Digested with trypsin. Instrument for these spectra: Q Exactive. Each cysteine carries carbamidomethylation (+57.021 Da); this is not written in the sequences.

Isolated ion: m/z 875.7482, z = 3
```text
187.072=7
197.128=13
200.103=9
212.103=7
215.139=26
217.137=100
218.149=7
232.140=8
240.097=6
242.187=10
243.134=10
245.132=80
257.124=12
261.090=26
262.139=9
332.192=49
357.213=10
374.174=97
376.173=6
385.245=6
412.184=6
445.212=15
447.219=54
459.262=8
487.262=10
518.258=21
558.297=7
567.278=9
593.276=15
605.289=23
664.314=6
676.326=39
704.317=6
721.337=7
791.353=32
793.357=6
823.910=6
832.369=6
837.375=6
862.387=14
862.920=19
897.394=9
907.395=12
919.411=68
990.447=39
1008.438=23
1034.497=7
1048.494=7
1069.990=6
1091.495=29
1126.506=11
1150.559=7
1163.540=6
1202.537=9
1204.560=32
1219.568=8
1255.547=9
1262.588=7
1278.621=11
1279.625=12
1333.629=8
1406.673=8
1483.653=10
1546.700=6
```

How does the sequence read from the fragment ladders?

Precursor m/z = 875.7482, charge = 3+, neutral mass = 2624.223 Da.

y fragments, read from the C-terminus, starting with one water and one proton (19.018):
y2 218.149: +199.131 = possibly A + K
y3 332.192: +114.043 = N
y4 447.219: +115.027 = a mass that would fit D
y5 518.258: +71.039 = A
y6 605.289: +87.031 = S
y7 676.326: +71.037 = A
y8 791.353: +115.027 = D
y9 862.387: +71.034 = A
y10 919.411: +57.024 = G
y11 990.447: +71.036 = A
y12 1091.495: +101.048 = T
y13 1219.568: +128.073 = Q
Going from the last y ion to the whole peptide (MH+): 1405.66 = an unread stretch

b series read N-terminus first; origin at a proton (1.007):
b2 245.132: +244.125 = possibly F + P, or L/I + M
b3 374.174: +129.042 = E
b4 487.262: +113.088 = L/I
b5 558.297: +71.035 = A
b ion 1150.559: +592.262 = an unread stretch
b ion 1278.621: +128.062 = Q
b ion 1406.673: +128.052 = Q

Putting the steps together: [244.125 Da]ELA[592.262 Da]QQQTAGADASA[115.027 Da]N[199.131 Da]. This is not a full sequence. L is written for L/I.

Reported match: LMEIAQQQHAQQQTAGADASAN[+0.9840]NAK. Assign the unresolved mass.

Gap 244.125 -> LM (244.125)
Gap 592.262 -> QQQHA (592.272)
Gap 115.027 -> N[+0.9840] (115.027)
Gap 199.131 -> AK (199.132)
Total: 2624.225 Da calculated, 2624.223 Da from the precursor.

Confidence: 0.95
Fragment assignments:
187.072: AD internal
200.103: AQ internal
215.139: EI-CO internal
217.137: a2
218.149: y2
243.134: EI internal
245.132: b2
257.124: QQ internal
261.090: ME internal
332.192: y3
374.174: b3
445.212: MEIA internal
447.219: y4
459.262: a4
487.262: b4
518.258: y5
558.297: b5
567.278: b10-NH3²⁺
605.289: y6
676.326: y7
791.353: y8
862.387: y9
919.411: y10
990.447: y11
1069.990: y21²⁺
1091.495: y12
1150.559: b10
1202.537: y13-NH3
1204.560: b23²⁺
1219.568: y13
1278.621: b11
1279.625: b11 13C
1406.673: b12
1546.700: y16